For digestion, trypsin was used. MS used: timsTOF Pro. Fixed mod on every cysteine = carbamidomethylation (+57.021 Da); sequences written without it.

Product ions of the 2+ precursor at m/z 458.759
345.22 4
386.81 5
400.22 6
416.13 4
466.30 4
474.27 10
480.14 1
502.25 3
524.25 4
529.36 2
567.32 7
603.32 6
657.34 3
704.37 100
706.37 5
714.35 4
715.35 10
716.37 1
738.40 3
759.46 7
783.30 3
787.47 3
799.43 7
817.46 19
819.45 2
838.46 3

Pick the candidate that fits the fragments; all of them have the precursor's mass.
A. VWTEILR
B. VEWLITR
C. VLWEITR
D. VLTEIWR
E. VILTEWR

D
Matches (b and y ions) = 1 for A, 1 for B, 2 for C, 4 for D and 2 for E.

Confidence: 0.95
Identified fragments:
400.22,y6-H2O++
474.27,y3
603.32,y4
704.37,y5
799.43,y6-H2O
817.46,y6